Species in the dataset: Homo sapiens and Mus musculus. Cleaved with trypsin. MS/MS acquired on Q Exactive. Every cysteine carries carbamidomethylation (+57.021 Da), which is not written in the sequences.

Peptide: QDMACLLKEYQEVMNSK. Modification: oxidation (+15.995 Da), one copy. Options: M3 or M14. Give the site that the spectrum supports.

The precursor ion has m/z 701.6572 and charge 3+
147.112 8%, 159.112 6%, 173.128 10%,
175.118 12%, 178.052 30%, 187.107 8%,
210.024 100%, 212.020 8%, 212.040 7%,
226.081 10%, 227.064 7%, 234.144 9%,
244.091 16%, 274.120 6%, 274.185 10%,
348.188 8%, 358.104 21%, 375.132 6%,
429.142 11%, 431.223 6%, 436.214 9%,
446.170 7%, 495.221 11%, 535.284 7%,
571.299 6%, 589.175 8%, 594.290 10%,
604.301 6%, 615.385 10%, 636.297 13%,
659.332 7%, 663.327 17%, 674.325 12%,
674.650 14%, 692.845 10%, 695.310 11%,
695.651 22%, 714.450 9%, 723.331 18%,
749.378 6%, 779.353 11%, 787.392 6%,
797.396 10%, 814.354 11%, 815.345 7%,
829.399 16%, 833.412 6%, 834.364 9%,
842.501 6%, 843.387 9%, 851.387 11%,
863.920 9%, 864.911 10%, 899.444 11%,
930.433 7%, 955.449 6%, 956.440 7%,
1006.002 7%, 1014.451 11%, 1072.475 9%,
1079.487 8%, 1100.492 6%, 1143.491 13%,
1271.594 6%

Modification site M14, peptide QDMACLLKEYQEVM(ox)NSK. A fit to y6 at 723.331, y13²⁺ at 829.399 and y9 at 1143.491 is obtained with M14 and not with M3.

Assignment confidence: 99%
Marked peaks: 147.112 y1 | 234.144 y2 | 348.188 y3 | 495.221 y4 | 594.290 y5 | 723.331 y6 | 851.387 y7 | 1014.451 y8 | 1143.491 y9 | 1271.594 y10 | 636.297 y10²⁺ | 692.845 y11²⁺ | 749.378 y12²⁺ | 829.399 y13²⁺ | 864.911 y14²⁺ | 930.433 y15²⁺ | 244.091 b2 | 375.132 b3 | 446.170 b4 | 431.223 y4-CH4SO | 659.332 y6-CH4SO | 787.392 y7-CH4SO | 834.364 y7-NH3 | 604.301 y10-CH4SO²⁺ | 797.396 y13-CH4SO²⁺ | 226.081 b2-H2O | 227.064 b2-NH3 | 358.104 b3-NH3 | 429.142 b4-NH3 | 589.175 b5-NH3 | 814.354 b7-H2O | 815.345 b7-NH3 | 1072.475 b9-NH3 | 695.651 precursor-H2O³⁺ | 274.120 int CL
Looks chimeric with: SDLERQNQEYQVLLDVR/3 at m/z 702.36, with 175.118 y1 | 274.185 y2 | 714.450 y6 | 842.501 y7 | 843.387 b7 | 1100.492 b9